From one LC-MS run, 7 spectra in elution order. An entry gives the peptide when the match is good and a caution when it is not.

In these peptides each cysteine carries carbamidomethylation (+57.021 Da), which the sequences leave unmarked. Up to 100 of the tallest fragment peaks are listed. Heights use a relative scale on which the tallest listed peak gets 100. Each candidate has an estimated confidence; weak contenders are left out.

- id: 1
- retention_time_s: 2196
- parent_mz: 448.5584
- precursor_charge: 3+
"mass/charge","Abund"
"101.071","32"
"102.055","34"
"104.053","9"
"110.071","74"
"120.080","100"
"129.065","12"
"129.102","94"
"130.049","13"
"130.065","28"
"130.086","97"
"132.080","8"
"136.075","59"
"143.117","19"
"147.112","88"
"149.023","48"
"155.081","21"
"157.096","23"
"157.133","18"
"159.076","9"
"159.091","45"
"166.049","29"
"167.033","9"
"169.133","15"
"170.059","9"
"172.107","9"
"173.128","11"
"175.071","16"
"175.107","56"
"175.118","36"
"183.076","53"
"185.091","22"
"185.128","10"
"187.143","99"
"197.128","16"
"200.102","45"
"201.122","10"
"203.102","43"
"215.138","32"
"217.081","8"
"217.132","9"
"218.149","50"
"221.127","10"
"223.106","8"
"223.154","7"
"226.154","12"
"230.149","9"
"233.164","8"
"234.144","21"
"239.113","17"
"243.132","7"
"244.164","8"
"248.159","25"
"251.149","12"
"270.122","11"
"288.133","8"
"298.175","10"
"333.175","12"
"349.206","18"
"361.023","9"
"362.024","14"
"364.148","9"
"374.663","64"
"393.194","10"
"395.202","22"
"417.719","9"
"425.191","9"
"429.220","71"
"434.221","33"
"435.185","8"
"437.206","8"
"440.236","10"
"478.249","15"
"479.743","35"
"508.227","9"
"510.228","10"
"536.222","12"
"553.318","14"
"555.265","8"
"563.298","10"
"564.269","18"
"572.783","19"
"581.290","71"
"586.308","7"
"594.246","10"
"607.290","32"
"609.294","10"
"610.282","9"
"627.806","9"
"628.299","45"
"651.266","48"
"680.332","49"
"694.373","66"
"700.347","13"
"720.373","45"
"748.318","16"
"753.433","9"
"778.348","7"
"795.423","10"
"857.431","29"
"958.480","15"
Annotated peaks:
* 147.112 = y1+
* 248.159 = y2+
* 349.206 = y3+
* 175.107 = y3++
* 478.249 = y4+
* 607.290 = y5+
* 720.373 = y6+
* 857.431 = y7+
* 429.220 = y7++
* 958.480 = y8+
* 479.743 = y8++
* 572.783 = y9++
* 200.102 = b2+
* 129.102 = y1-H2O+
* 130.086 = y1-NH3+
* 230.149 = y2-H2O+
* 564.269 = y9-NH3++
* 627.806 = y10-H2O++
* 628.299 = y10-NH3++
* 183.076 = b2-NH3+
* 172.107 = a2+
* 425.191 = int(WTH)
* 101.071 = imm(Q)
* 102.055 = imm(E)
* 110.071 = imm(H)
* 159.091 = imm(W)
Candidate sequences:
1. AQWTHLEETTK	confident, 99%
Share of listed intensity explained: 40%

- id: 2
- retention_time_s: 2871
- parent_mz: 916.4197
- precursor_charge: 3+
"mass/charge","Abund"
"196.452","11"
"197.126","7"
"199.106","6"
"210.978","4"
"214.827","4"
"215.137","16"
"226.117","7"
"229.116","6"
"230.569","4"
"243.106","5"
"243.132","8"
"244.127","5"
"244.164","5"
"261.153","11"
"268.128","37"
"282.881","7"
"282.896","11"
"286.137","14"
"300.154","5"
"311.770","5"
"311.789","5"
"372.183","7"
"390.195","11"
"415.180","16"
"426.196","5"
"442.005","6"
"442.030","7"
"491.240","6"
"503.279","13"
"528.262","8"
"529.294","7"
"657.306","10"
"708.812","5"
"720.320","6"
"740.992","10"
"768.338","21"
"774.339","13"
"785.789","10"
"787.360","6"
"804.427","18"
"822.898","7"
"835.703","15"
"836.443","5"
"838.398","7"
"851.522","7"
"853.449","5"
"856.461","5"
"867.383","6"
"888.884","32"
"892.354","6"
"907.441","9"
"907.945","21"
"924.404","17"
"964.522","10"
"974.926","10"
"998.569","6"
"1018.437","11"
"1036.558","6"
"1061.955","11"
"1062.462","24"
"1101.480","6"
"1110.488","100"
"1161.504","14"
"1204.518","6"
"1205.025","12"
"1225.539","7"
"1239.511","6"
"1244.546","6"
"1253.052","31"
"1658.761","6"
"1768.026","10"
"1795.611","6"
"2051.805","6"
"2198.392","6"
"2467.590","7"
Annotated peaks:
* 491.240 = y7++
* 1225.539 = y9+
* 888.884 = y14++
* 924.404 = y15++
* 974.926 = y16++
* 1018.437 = y17++
* 1061.955 = y18++
* 1110.488 = y19++
* 1204.518 = y21++
* 1253.052 = y22++
* 835.703 = y22+++
* 243.132 = b2+
* 528.262 = b5+
* 1101.480 = y19-H2O++
* 1244.546 = y22-NH3++
* 215.137 = a2+
* 268.128 = int(PST-H2O)
* 286.137 = int(PST)
* 1062.462 = y18++ 13C
* 1205.025 = y21++ 13C
Candidate sequences:
1. EIPSTPSSTAPQNPDEDEETRQYR	probable, 90%
Share of listed intensity explained: 46%

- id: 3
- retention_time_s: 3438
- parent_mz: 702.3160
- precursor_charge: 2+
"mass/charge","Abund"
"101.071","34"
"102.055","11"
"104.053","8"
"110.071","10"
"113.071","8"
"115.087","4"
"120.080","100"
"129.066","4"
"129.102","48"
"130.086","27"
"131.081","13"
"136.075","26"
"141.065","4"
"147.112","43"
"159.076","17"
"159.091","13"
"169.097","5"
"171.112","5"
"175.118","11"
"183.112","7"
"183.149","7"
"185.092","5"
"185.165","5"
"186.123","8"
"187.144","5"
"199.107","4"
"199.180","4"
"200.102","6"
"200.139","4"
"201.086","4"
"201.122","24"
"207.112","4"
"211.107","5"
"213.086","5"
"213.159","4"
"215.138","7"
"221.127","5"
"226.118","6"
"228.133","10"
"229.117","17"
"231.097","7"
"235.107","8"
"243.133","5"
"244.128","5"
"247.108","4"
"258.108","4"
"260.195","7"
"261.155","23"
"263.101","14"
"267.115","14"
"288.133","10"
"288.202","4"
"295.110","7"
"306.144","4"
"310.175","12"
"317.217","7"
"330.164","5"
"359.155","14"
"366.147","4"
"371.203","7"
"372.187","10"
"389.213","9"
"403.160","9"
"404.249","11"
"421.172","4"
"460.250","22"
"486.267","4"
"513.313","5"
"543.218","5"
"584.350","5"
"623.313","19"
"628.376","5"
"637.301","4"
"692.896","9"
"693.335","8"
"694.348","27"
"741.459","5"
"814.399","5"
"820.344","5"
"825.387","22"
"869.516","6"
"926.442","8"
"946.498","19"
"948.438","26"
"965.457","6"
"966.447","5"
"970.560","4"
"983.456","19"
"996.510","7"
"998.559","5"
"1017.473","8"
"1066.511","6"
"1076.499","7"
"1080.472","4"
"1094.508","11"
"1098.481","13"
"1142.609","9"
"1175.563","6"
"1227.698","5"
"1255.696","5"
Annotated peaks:
* 147.112 = y1+
* 261.155 = y2+
* 389.213 = y3+
* 460.250 = y4+
* 623.313 = y5+
* 694.348 = y6+
* 825.387 = y7+
* 926.442 = y8+
* 983.456 = y9+
* 1098.481 = y10+
* 159.076 = b2+
* 306.144 = b3+
* 421.172 = b4+
* 129.102 = y1-H2O+
* 130.086 = y1-NH3+
* 244.128 = y2-NH3+
* 371.203 = y3-H2O+
* 372.187 = y3-NH3+
* 1080.472 = y10-H2O+
* 141.065 = b2-H2O+
* 288.133 = b3-H2O+
* 403.160 = b4-H2O+
* 131.081 = a2+
* 200.102 = int(AQ)
* 207.112 = int(AY-CO)
* 235.107 = int(AY)
* 263.101 = int(FD)
* 366.147 = int(MAY)
* 101.071 = imm(Q)
* 104.053 = imm(M)
* 120.080 = imm(F)
* 136.075 = imm(Y)
Candidate sequences:
1. GTFDGTMAYAQNK	confident, 99%
Share of listed intensity explained: 53%
Further peaks fit a co-eluting peptide: RLTVTGLQESGLK [z=2] - y2+ 260.195, y3+ 317.217, y4+ 404.249, b6+ 628.376, b7+ 741.459, b8+ 869.516, b9+ 998.559, b11+ 1142.609, b12+ 1255.696

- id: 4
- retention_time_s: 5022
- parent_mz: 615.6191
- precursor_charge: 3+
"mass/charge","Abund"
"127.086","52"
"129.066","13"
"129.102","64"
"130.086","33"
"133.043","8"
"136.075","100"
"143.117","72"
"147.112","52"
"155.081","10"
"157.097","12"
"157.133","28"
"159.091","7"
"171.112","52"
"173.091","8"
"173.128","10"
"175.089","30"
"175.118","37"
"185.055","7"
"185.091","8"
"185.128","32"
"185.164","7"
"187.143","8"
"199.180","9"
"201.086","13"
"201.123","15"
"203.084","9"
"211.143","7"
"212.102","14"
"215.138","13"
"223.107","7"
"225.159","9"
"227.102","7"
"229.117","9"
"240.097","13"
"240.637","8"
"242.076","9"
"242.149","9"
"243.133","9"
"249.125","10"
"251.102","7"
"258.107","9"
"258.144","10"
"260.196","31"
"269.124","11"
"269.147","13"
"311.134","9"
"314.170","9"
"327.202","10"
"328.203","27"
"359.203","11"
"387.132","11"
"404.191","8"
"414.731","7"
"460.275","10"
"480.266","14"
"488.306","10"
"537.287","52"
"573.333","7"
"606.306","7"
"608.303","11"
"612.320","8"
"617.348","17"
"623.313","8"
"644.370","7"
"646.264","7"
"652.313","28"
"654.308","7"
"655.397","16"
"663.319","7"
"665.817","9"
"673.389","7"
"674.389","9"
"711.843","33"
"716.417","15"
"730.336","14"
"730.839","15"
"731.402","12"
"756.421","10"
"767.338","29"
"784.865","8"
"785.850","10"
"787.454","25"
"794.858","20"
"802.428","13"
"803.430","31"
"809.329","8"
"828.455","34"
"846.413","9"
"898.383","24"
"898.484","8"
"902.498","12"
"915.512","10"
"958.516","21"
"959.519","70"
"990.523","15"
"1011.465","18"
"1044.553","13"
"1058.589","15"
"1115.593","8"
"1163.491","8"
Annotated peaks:
* 175.118 = y1+
* 480.266 = y4+
* 240.637 = y4++
* 537.287 = y5+
* 269.147 = y5++
* 414.731 = y8++
* 171.112 = a2+
* 258.144 = a3+
Candidate sequences:
1. TPSDGSMPM[Oxidation]PPPPGAPHR	possible, 55%
2. TPSDGSM[Oxidation]PMPPPPGAPHR	unlikely, 30%
The fragments leave the site open.
Further peaks fit a co-eluting peptide: GIVGVENVAELK [z=2] - y1+ 147.112, y2+ 260.196, b4+ 327.202, y4+ 460.275, y6+ 673.389, y7+ 802.428, y9+ 958.516

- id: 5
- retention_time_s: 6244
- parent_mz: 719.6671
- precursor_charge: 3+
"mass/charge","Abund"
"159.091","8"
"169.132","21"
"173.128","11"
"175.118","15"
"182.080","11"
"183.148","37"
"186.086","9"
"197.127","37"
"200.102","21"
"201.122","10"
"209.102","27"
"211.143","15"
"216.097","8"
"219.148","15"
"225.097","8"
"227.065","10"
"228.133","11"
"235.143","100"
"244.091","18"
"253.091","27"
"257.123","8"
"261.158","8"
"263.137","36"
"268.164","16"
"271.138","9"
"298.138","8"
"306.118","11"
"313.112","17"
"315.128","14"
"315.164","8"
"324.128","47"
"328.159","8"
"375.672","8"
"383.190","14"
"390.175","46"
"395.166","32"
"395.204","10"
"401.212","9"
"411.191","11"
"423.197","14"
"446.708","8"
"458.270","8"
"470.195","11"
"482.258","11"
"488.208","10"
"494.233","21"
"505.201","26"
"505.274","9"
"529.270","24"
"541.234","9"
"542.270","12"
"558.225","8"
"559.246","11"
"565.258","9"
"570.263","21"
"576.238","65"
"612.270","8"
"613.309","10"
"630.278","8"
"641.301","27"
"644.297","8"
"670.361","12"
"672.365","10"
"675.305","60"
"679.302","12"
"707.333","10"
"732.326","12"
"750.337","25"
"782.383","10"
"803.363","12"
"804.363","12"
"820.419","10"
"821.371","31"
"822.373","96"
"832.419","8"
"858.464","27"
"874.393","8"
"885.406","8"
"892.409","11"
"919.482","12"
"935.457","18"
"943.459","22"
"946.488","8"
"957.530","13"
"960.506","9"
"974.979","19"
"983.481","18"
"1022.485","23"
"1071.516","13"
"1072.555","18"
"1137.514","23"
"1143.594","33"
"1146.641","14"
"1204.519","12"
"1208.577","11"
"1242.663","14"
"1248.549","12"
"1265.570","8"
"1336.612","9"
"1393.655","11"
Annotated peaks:
* 182.080 = y1+
* 390.175 = y3+
* 505.201 = y4+
* 576.238 = y5+
* 675.305 = y6+
* 822.373 = y7+
* 935.457 = y8+
* 1022.485 = y9+
* 1137.514 = y10+
* 1265.570 = y11+
* 1336.612 = y12+
* 263.137 = b2+
* 565.258 = b6+
* 679.302 = b8+
* 750.337 = b9+
* 821.371 = b10+
* 892.409 = b11+
* 558.225 = y5-H2O+
* 804.363 = y7-H2O+
* 1248.549 = y11-NH3+
* 732.326 = b9-H2O+
* 803.363 = b10-H2O+
* 874.393 = b11-H2O+
* 1204.519 = b14-H2O+
* 235.143 = a2+
* 186.086 = int(GAG)
* 200.102 = int(GAA)
* 216.097 = int(SGA)
* 257.123 = int(AGGA)
* 271.138 = int(AAQ)
* 315.128 = int(AQD)
* 324.128 = int(ADH)
* 395.166 = int(ADHA)
* 423.197 = int(VADH)
Candidate sequences:
1. YVSSGAGGAAAQDSLFVADHAY	confident, 99%
Share of listed intensity explained: 48%

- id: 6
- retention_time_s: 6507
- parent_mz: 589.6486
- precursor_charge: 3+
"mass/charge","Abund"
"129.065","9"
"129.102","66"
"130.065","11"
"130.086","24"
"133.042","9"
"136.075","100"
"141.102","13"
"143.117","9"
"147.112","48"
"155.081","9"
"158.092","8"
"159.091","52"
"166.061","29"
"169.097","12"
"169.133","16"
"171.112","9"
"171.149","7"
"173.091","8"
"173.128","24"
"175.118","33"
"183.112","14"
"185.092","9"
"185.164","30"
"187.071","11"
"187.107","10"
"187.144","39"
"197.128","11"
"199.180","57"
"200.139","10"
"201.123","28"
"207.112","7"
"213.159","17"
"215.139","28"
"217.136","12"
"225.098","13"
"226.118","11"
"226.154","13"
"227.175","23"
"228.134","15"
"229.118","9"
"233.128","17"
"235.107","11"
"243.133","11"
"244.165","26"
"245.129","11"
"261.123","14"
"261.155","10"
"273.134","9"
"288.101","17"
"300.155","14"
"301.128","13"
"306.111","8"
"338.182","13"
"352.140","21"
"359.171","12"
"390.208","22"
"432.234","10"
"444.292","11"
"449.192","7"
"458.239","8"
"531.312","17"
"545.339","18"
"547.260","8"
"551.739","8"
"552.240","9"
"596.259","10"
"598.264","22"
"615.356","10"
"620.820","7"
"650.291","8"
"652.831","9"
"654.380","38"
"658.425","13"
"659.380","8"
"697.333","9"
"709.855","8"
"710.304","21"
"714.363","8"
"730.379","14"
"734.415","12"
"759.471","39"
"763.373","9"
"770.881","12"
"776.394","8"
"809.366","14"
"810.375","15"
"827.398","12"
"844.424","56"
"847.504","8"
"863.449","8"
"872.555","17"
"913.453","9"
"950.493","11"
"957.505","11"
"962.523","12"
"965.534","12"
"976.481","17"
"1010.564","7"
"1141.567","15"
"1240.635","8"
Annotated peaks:
* 147.112 = y1+
* 776.394 = y7+
* 913.453 = y8+
* 1141.567 = y10+
* 1240.635 = y11+
* 620.820 = y11++
* 770.881 = y13++
* 227.175 = b2+
* 129.102 = y1-H2O+
* 130.086 = y1-NH3+
* 199.180 = a2+
* 159.091 = imm(W)
Candidate sequences:
1. LLNWVVEHMGESPKK	probable, 90%
Share of listed intensity explained: 20%

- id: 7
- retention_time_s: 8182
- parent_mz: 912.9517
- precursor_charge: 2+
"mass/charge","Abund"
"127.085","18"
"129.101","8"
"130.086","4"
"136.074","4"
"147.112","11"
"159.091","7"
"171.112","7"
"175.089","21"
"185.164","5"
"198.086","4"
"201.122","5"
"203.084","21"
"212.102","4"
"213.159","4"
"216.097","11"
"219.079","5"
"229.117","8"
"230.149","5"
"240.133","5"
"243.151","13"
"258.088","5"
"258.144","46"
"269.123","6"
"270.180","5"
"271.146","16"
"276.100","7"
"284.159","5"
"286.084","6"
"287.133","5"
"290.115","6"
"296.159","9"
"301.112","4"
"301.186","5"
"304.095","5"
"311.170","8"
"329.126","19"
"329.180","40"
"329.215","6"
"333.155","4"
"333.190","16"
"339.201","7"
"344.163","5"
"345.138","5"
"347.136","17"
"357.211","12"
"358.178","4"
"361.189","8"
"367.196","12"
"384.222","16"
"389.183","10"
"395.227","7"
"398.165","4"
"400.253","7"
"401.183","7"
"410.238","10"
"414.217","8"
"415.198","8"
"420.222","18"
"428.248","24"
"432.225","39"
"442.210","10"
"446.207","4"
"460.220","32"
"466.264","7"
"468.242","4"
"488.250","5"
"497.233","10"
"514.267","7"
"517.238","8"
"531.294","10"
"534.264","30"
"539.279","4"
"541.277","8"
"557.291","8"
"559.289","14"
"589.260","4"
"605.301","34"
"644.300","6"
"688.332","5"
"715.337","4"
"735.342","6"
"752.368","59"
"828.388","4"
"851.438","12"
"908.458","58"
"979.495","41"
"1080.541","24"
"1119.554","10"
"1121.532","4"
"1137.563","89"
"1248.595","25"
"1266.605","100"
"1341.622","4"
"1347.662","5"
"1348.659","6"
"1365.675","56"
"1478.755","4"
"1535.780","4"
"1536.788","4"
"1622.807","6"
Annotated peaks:
* 147.112 = y1+
* 333.190 = y2+
* 420.222 = y3+
* 534.264 = y4+
* 605.301 = y5+
* 752.368 = y6+
* 851.438 = y7+
* 908.458 = y8+
* 979.495 = y9+
* 1080.541 = y10+
* 1137.563 = y11+
* 1266.605 = y12+
* 1365.675 = y13+
* 1478.755 = y14+
* 1535.780 = y15+
* 1622.807 = y16+
* 203.084 = b2+
* 290.115 = b3+
* 347.136 = b4+
* 460.220 = b5+
* 559.289 = b6+
* 688.332 = b7+
* 129.101 = y1-H2O+
* 130.086 = y1-NH3+
* 517.238 = y4-NH3+
* 735.342 = y6-NH3+
* 1119.554 = y11-H2O+
* 1248.595 = y12-H2O+
* 1347.662 = y13-H2O+
* 1348.659 = y13-NH3+
* 329.126 = b4-H2O+
* 442.210 = b5-H2O+
* 541.277 = b6-H2O+
* 828.388 = b9-H2O+
* 175.089 = a2+
* 432.225 = a5+
* 531.294 = a6+
* 171.112 = int(GL)
* 185.164 = int(LV-CO)
* 201.122 = int(VE-CO)
* 213.159 = int(LV)
* 219.079 = int(MS)
* 229.117 = int(VE)
* 240.133 = int(SGL-H2O)
* 258.088 = int(MSG-H2O)
* 258.144 = int(SGL)
* 270.180 = int(GLV)
* 276.100 = int(MSG)
* 287.133 = int(GTAG)
* 329.180 = int(TAGV)
* 333.155 = int(FAN)
* 357.211 = int(SGLV)
* 389.183 = int(MSGL)
* 159.091 = imm(W)
* 1536.788 = y15+ 13C
Candidate sequences:
1. AMSGLVEGTAGVFANSWK	confident, 99%
Share of listed intensity explained: 76%

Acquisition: Biological source: Sparus aurata. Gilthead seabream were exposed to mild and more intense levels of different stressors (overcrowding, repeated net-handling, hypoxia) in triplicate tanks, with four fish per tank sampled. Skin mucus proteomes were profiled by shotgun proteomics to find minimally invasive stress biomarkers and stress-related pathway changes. Sample conditions: material: skin mucus; treatment: hypoxia. Peptides were generated by digestion with trypsin. The experiment used Q Exactive as its mass spectrometer.